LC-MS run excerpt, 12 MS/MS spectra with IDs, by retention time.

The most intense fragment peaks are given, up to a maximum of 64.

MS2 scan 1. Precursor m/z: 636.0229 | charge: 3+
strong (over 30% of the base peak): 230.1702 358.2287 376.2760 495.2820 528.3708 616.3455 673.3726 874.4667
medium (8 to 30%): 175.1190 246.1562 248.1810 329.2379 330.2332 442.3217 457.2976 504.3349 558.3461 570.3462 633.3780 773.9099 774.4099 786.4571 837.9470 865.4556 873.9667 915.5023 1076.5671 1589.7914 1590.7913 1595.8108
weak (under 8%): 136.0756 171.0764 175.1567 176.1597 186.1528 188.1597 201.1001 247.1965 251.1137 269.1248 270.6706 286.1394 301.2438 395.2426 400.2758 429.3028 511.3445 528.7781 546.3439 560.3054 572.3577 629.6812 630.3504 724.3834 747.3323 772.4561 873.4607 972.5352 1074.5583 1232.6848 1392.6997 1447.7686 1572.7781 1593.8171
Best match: [+229.1629]-QVTDLEAEREQK[+229.1629] at M+2 0.99
Elemental formula: C75[13C]8H140N20[15N]2O28
Calculated mass: 1903.0417 Da
Intensity explained: 54%
Bond coverage: 10 of 11
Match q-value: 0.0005
Taxon: Homo sapiens
Annotated peaks: y1 at 376.2760 | y2 at 504.3349 | y3 at 633.3780 | y4++ at 395.2426 | y6++ at 495.2820 | y8++ at 616.3455 | y10 at 1447.7686 | y10++ at 724.3834 | b1 at 358.2287 | b2 at 457.2976 | b3 at 558.3461 | b4 at 673.3726 | b5 at 786.4571 | b6 at 915.5023 | y4-NH3 at 772.4561 | y6-NH3 at 972.5352 | a1 at 330.2332 | a2 at 429.3028 | p-NH3+++ at 629.6812 | tag ion at 230.1702

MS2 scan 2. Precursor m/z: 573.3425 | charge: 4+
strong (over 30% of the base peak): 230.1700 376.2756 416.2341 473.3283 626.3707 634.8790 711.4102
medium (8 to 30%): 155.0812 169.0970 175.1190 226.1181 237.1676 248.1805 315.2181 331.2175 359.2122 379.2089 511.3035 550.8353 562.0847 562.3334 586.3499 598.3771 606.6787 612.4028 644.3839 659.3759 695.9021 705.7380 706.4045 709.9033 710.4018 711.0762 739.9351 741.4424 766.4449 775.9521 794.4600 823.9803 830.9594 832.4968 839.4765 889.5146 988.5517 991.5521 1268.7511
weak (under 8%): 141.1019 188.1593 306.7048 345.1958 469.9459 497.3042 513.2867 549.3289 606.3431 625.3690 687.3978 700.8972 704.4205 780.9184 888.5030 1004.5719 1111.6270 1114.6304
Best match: [+229.1629]-EGPLPAARPAGATLERPK[+229.1629] at M+1 0.99
Elemental formula: C96[13C]8H175N27[15N]2O28
Calculated mass: 2288.3370 Da
Intensity explained: 73%
Bond coverage: 14 of 17
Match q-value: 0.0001
Taxon: Homo sapiens
Annotated peaks: y1 at 376.2756 | y2 at 473.3283 | y2++ at 237.1676 | y3++ at 315.2181 | y8++ at 550.8353 | y9++ at 586.3499 | y10 at 1268.7511 | y10++ at 634.8790 | y14++ at 832.4968 | y17+++ at 644.3839 | b1 at 359.2122 | b2 at 416.2341 | b3 at 513.2867 | b4 at 626.3707 | b6 at 794.4600 | b8++ at 511.3035 | b12++ at 659.3759 | b13++ at 709.9033 | b14++ at 766.4449 | b15++ at 830.9594 | b16+++ at 606.3431 | y3-NH3 at 612.4028 | y3-NH3++ at 306.7048 | y4-NH3 at 741.4424 | y11-NH3++ at 704.4205 | y12-NH3++ at 739.9351 | y14-NH3++ at 823.9803 | b8-NH3 at 1004.5719 | b13-H2O++ at 700.8972 | a1 at 331.2175 | a4 at 598.3771 | internal-PA-CO at 141.1019 | internal-GP at 155.0812 | internal-PA at 169.0970 | internal-PAG at 226.1181 | tag ion at 230.1700 | b16+++ iso1 at 606.6787 | b13++ iso1 at 710.4018

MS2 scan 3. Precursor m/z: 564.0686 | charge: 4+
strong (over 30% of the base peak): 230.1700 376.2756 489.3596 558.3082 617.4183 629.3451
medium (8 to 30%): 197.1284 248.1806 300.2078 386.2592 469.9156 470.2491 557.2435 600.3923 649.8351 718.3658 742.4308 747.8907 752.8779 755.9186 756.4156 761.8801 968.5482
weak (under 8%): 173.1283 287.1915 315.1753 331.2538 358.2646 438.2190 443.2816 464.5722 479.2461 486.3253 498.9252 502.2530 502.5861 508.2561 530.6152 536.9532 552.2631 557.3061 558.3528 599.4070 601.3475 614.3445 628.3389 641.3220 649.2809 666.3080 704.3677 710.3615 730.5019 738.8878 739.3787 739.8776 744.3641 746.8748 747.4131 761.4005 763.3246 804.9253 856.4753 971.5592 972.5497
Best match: [+229.1629]-GVGDAINNGRDHSIQIK[+229.1629] at M+1 0.99
Elemental formula: C90[13C]8H164N28[15N]2O30
Calculated mass: 2251.2439 Da
Intensity explained: 72%
Bond coverage: 13 of 16
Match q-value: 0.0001
Taxon: Homo sapiens
Annotated peaks: y1 at 376.2756 | y2 at 489.3596 | y3 at 617.4183 | y4 at 730.5019 | y11++ at 755.9186 | b1 at 287.1915 | b2 at 386.2592 | b3 at 443.2816 | b4 at 558.3082 | b5 at 629.3451 | b6 at 742.4308 | b7 at 856.4753 | b11++ at 649.8351 | b12++ at 718.3658 | b12+++ at 479.2461 | b13++ at 761.8801 | b13+++ at 508.2561 | y3-H2O at 599.4070 | y3-NH3 at 600.3923 | b11-NH3++ at 641.3220 | b13-H2O++ at 752.8779 | a2 at 358.2646 | a5 at 601.3475 | tag ion at 230.1700 | y11++ iso1 at 756.4156

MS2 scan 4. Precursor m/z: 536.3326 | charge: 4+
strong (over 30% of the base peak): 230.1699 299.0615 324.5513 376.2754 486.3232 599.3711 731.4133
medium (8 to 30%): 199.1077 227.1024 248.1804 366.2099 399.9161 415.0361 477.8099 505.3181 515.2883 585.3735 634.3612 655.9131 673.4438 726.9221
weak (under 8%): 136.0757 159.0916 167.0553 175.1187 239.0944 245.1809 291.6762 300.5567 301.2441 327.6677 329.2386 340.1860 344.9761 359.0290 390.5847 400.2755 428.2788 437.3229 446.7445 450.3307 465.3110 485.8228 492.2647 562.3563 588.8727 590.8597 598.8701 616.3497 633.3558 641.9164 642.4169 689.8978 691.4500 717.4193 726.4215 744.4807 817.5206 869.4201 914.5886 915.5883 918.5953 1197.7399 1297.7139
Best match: [+229.1629]-RK[+229.1629]LDPEIVPEEK[+229.1629] at M+2 0.99
Elemental formula: C88[13C]12H169N20[15N]3O27
Calculated mass: 2139.2872 Da
Intensity explained: 59%
Bond coverage: 7 of 11
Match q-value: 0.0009
Taxon: Homo sapiens
Annotated peaks: y1 at 376.2754 | y2 at 505.3181 | y3 at 634.3612 | y4 at 731.4133 | y4++ at 366.2099 | b4++ at 486.3232 | b4+++ at 324.5513 | b6 at 1197.7399 | b6++ at 599.3711 | b6+++ at 399.9161 | b7++ at 655.9131 | y3-H2O at 616.3497 | b4-NH3++ at 477.8099 | b6-NH3++ at 590.8597 | internal-PE-CO at 199.1077 | internal-PE at 227.1024 | internal-PEI at 340.1860 | tag ion at 230.1699

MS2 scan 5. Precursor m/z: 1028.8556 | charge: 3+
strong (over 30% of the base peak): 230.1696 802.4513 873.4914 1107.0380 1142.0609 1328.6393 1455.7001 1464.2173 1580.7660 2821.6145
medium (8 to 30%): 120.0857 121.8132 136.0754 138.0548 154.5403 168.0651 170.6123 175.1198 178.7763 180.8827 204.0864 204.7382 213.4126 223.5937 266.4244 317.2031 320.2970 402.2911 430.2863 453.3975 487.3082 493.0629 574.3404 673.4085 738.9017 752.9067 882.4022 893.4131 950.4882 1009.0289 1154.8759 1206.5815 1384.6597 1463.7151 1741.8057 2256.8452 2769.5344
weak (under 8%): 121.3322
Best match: [+229.1629]-SLGSVQ[+0.9840]APSYGARPVSSAASVYAGAGGSGSR 0.90
Elemental formula: C128[13C]4H211N38[15N]O46
Calculated mass: 3083.5475 Da
Intensity explained: 42%
Bond coverage: 12 of 30
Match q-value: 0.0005
Taxon: Homo sapiens
Annotated peaks: y1 at 175.1198 | y10 at 882.4022 | y16 at 1384.6597 | y18 at 1580.7660 | y25++ at 1142.0609 | y26++ at 1206.5815 | b1 at 317.2031 | b2 at 430.2863 | b3 at 487.3082 | b4 at 574.3404 | b5 at 673.4085 | b6 at 802.4513 | b7 at 873.4914 | b13++ at 752.9067 | b19++ at 1009.0289 | a2 at 402.2911 | Imm-Y at 136.0754 | tag ion at 230.1696

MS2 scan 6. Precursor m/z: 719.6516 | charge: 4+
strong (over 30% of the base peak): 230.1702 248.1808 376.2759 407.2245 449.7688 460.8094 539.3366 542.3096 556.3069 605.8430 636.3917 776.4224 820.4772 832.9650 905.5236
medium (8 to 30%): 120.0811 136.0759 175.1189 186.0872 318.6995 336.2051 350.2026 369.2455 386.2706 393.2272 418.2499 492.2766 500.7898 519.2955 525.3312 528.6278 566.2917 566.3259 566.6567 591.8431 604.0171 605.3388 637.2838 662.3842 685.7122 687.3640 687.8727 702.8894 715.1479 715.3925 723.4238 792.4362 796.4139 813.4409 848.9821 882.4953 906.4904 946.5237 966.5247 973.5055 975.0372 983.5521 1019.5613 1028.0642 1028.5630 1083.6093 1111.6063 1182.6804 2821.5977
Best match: [+229.1629]-RPSENLGQVLFGERIEPSPYK[+229.1629] at M+1 0.99
Elemental formula: C124[13C]8H210N32[15N]2O37
Calculated mass: 2873.5805 Da
Intensity explained: 62%
Bond coverage: 14 of 20
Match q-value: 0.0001
Taxon: Homo sapiens
Annotated peaks: y1 at 376.2759 | y2 at 539.3366 | y3 at 636.3917 | y3++ at 318.6995 | y4 at 723.4238 | y5 at 820.4772 | y10++ at 702.8894 | y11++ at 776.4224 | y12++ at 832.9650 | y13++ at 882.4953 | y14++ at 946.5237 | y15++ at 975.0372 | b1 at 386.2706 | b4++ at 350.2026 | b5 at 813.4409 | b5++ at 407.2245 | b7 at 983.5521 | b7++ at 492.2766 | b8 at 1111.6063 | b8++ at 556.3069 | b9++ at 605.8430 | b10++ at 662.3842 | b16++ at 1028.0642 | b16+++ at 685.7122 | b5-NH3 at 796.4139 | b7-NH3 at 966.5247 | a8 at 1083.6093 | p-NH3++++ at 715.1479 | internal-GQ at 186.0872 | Imm-F at 120.0811 | Imm-Y at 136.0759 | tag ion at 230.1702 | p-NH3++++ iso1 at 715.3925 | b16++ iso1 at 1028.5630

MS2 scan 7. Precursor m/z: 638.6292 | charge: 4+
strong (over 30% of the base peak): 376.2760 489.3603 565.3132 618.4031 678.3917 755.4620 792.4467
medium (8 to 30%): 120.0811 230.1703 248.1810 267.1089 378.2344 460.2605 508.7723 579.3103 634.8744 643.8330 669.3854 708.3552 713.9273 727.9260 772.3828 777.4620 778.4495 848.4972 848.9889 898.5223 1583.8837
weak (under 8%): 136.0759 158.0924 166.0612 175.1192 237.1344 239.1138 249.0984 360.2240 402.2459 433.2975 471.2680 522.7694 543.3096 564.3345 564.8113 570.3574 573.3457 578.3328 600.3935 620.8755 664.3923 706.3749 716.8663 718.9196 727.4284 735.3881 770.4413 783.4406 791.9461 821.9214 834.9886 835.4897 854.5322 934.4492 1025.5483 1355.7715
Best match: [+229.1629]-TELPRDTLLSVEIVHELK[+229.1629] at M+1 0.99
Elemental formula: C109[13C]8H198N26[15N]2O34
Calculated mass: 2549.4834 Da
Intensity explained: 66%
Bond coverage: 13 of 17
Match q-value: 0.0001
Taxon: Homo sapiens
Annotated peaks: y1 at 376.2760 | y2 at 489.3603 | y3 at 618.4031 | y4 at 755.4620 | y4++ at 378.2344 | y5 at 854.5322 | b2 at 460.2605 | b3 at 573.3457 | b6++ at 471.2680 | b8++ at 578.3328 | b9++ at 634.8744 | b10 at 1355.7715 | b10++ at 678.3917 | b11++ at 727.9260 | b12 at 1583.8837 | b12++ at 792.4467 | b13++ at 848.9889 | b14++ at 898.5223 | y3-H2O at 600.3935 | b7-NH3 at 1025.5483 | b10-H2O++ at 669.3854 | b11-H2O++ at 718.9196 | b12-H2O++ at 783.4406 | internal-VH at 237.1344 | internal-HE-CO at 239.1138 | internal-HE-H2O at 249.0984 | internal-HE at 267.1089 | tag ion at 230.1703

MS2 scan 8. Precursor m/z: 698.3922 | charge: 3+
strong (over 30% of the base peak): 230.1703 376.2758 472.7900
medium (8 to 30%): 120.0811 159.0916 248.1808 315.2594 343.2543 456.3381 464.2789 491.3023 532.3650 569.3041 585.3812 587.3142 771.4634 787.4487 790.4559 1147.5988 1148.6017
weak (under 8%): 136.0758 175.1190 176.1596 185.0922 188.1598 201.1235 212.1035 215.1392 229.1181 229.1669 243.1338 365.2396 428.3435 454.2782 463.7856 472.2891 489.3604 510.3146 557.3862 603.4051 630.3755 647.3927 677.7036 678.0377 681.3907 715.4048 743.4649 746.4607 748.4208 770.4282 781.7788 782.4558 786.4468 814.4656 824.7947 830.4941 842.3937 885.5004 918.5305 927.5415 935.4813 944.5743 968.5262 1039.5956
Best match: [+229.1629]-LLEWFNDPSLRDK[+229.1629] at M+2 0.98
Elemental formula: C91[13C]8H153N21[15N]2O26
Calculated mass: 2090.1566 Da
Intensity explained: 69%
Bond coverage: 8 of 12
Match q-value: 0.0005
Taxon: Homo sapiens
Annotated peaks: y1 at 376.2758 | y2 at 491.3023 | y6 at 944.5743 | y6++ at 472.7900 | b1 at 343.2543 | b2 at 456.3381 | b3 at 585.3812 | b4 at 771.4634 | b5 at 918.5305 | b7 at 1147.5988 | y3-NH3 at 630.3755 | y4-NH3 at 743.4649 | y5-NH3 at 830.4941 | y6-NH3 at 927.5415 | y6-H2O++ at 463.7856 | y6-NH3++ at 464.2789 | a1 at 315.2594 | a2 at 428.3435 | a3 at 557.3862 | internal-PS at 185.0922 | internal-SL at 201.1235 | internal-LE-CO at 215.1392 | internal-LE at 243.1338 | internal-PSLR at 454.2782 | internal-PSLRD at 569.3041 | Imm-F at 120.0811 | Imm-W at 159.0916 | tag ion at 230.1703 | b7 iso1 at 1148.6017

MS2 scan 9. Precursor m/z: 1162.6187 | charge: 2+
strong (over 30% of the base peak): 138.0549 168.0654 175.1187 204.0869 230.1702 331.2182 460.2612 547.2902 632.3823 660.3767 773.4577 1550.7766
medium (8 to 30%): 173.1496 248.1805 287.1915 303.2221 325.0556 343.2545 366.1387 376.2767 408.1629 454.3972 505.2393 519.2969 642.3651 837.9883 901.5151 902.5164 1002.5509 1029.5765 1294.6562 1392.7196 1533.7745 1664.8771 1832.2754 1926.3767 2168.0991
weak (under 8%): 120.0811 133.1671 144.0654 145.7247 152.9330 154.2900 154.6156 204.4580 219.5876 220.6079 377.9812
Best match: [+229.1629]-TESLIQQYEAISLLNSER at M+1 0.99
Elemental formula: C98[13C]4H168N25[15N]O35
Calculated mass: 2322.2270 Da
Intensity explained: 62%
Bond coverage: 11 of 17
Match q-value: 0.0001
Taxon: Homo sapiens
Annotated peaks: y1 at 175.1187 | y4 at 505.2393 | y9 at 1002.5509 | y11 at 1294.6562 | y13 at 1550.7766 | b1 at 331.2182 | b2 at 460.2612 | b3 at 547.2902 | b4 at 660.3767 | b5 at 773.4577 | b6 at 901.5151 | b7 at 1029.5765 | b10 at 1392.7196 | y13-NH3 at 1533.7745 | b4-H2O at 642.3651 | a1 at 303.2221 | a3 at 519.2969 | a4 at 632.3823 | tag ion at 230.1702 | b6 iso1 at 902.5164

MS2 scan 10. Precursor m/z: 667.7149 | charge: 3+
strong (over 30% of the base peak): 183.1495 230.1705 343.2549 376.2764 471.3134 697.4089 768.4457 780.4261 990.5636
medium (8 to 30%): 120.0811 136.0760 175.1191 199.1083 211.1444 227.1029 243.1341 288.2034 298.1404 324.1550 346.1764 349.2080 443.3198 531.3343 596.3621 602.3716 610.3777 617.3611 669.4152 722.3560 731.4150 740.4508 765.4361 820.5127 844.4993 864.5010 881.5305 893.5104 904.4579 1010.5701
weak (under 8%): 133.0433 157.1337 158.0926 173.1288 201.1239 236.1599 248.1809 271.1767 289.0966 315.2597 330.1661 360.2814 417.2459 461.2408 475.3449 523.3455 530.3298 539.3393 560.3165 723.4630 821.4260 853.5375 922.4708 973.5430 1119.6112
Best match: [+229.1629]-LQPEALEPIYSLELR at M+1 0.99
Elemental formula: C89[13C]4H151N20[15N]O27
Calculated mass: 1999.1193 Da
Intensity explained: 73%
Bond coverage: 13 of 14
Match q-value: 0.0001
Taxon: Homo sapiens
Annotated peaks: y1 at 175.1191 | y2 at 288.2034 | y3 at 417.2459 | y4 at 530.3298 | y5 at 617.3611 | y6 at 780.4261 | y7 at 893.5104 | y8 at 990.5636 | y9 at 1119.6112 | b1 at 343.2549 | b2 at 471.3134 | b4 at 697.4089 | b5 at 768.4457 | b6 at 881.5305 | b7 at 1010.5701 | y1-NH3 at 158.0926 | y2-NH3 at 271.1767 | y8-NH3 at 973.5430 | b6-NH3 at 864.5010 | a1 at 315.2597 | a2 at 443.3198 | a4 at 669.4152 | a5 at 740.4508 | a6 at 853.5375 | internal-SL-CO at 173.1288 | internal-PI-CO at 183.1495 | internal-PE-CO at 199.1083 | internal-SL at 201.1239 | internal-PI at 211.1444 | internal-PE at 227.1029 | internal-LE at 243.1341 | internal-PEA at 298.1404 | internal-SLE at 330.1661 | internal-PIYS at 461.2408 | Imm-Y at 136.0760 | tag ion at 230.1705 | y4 iso1 at 531.3343

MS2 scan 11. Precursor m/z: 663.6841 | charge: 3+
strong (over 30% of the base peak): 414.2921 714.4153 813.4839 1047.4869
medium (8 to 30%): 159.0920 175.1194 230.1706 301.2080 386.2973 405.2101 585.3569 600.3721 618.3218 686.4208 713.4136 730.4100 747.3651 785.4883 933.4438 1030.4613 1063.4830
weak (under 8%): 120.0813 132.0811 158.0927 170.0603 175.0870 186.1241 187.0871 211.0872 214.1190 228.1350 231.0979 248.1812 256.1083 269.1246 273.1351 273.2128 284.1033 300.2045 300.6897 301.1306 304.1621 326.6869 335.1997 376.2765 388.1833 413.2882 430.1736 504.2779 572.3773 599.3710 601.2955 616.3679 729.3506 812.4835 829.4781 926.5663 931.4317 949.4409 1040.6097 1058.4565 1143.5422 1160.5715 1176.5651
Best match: [+229.1629]-AIWNVINW[+15.9949]ENVTER 0.90
Elemental formula: C87[13C]4H138N23[15N]O26
Calculated mass: 1988.0319 Da
Intensity explained: 74%
Bond coverage: 13 of 13
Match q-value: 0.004
Taxon: Homo sapiens
Annotated peaks: y1 at 175.1194 | y2 at 304.1621 | y3 at 405.2101 | y4 at 504.2779 | y5 at 618.3218 | y6 at 747.3651 | y7 at 949.4409 | y8 at 1063.4830 | y9 at 1176.5651 | b1 at 301.2080 | b2 at 414.2921 | b3 at 600.3721 | b4 at 714.4153 | b5 at 813.4839 | b6 at 926.5663 | b7 at 1040.6097 | y1-NH3 at 158.0927 | y3-NH3 at 388.1833 | y5-NH3 at 601.2955 | y6-H2O at 729.3506 | y7-H2O at 931.4317 | a1 at 273.2128 | a2 at 386.2973 | a3 at 572.3773 | a4 at 686.4208 | a5 at 785.4883 | internal-NV-CO at 186.1241 | internal-NV at 214.1190 | internal-IN at 228.1350 | internal-TE at 231.0979 | internal-WN-CO at 273.1351 | internal-WN at 301.1306 | Imm-W at 159.0920 | tag ion at 230.1706

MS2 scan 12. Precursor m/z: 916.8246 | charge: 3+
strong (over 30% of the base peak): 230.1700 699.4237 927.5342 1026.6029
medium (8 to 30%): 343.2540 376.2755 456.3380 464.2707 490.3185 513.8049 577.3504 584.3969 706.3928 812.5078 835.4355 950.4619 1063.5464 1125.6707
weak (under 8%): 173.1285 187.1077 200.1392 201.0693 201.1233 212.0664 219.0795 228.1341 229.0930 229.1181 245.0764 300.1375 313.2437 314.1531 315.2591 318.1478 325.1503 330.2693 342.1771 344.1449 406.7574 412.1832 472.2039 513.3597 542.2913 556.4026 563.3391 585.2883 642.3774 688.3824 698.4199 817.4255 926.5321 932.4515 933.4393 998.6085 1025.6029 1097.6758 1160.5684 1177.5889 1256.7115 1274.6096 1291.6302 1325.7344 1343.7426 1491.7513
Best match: [+229.1629]-ILGADLDVVMSLNNLDEESNK[+229.1629] at M+1 0.99
Elemental formula: C112[13C]8H201N27[15N]2O41S
Calculated mass: 2746.4465 Da
Intensity explained: 90%
Bond coverage: 20 of 20
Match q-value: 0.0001
Taxon: Homo sapiens
Annotated peaks: y1 at 376.2755 | y2 at 490.3185 | y3 at 577.3504 | y4 at 706.3928 | y5 at 835.4355 | y6 at 950.4619 | y7 at 1063.5464 | y8 at 1177.5889 | y9 at 1291.6302 | y11 at 1491.7513 | b1 at 343.2540 | b2 at 456.3380 | b3 at 513.3597 | b4 at 584.3969 | b5 at 699.4237 | b6 at 812.5078 | b7 at 927.5342 | b8 at 1026.6029 | b9 at 1125.6707 | b10 at 1256.7115 | b11 at 1343.7426 | y4-H2O at 688.3824 | y5-H2O at 817.4255 | y6-H2O at 932.4515 | y6-NH3 at 933.4393 | y8-NH3 at 1160.5684 | y9-NH3 at 1274.6096 | b11-H2O at 1325.7344 | a1 at 315.2591 | a4 at 556.4026 | a8 at 998.6085 | a9 at 1097.6758 | internal-SL-CO at 173.1285 | internal-LN-CO at 200.1392 | internal-MS-H2O at 201.0693 | internal-SL at 201.1233 | internal-MS at 219.0795 | internal-LN at 228.1341 | internal-NN at 229.0930 | internal-DL at 229.1181 | internal-DE at 245.0764 | internal-VMS-H2O at 300.1375 | internal-VMS at 318.1478 | internal-LNN at 342.1771 | internal-DLD at 344.1449 | internal-NLDE at 472.2039 | tag ion at 230.1700

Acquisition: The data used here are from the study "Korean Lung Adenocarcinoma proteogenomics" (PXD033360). Sample origin: Homo sapiens. Sample details: material: lung tissue; clinical group: never-smoker lung adenocarcinoma without EGFR or ALK alteration; extract: tryptic peptides, high-pH reversed-phase fraction, global proteome; fraction: 19. Protein digestion was performed with trypsin. Precursors were fragmented using HCD; instrument: Q Exactive.